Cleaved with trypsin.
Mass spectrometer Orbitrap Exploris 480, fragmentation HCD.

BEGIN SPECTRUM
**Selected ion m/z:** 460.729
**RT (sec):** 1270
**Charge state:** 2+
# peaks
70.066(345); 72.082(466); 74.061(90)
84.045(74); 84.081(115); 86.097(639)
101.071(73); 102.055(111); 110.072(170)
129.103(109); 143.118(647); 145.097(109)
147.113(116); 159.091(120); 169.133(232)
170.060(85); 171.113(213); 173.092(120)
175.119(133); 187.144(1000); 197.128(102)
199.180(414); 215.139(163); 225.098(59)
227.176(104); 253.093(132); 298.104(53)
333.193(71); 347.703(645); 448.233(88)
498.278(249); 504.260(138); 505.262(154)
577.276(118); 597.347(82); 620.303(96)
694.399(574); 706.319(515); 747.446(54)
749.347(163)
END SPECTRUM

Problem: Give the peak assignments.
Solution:
* 74.061 = a1
* 84.045 = imm(E-H2O)
* 86.097 = imm(L/I)
* 102.055 = imm(E)
* 175.119 = y1
* 187.144 = a2
* 197.128 = b2-H2O
* 215.139 = b2
* 448.233 = y4
* 577.276 = y5
* 706.319 = y6

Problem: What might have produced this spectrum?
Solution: TIEEMAAR
P(correct): 0.99

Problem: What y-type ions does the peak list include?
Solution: y1, y4, y5 and y6.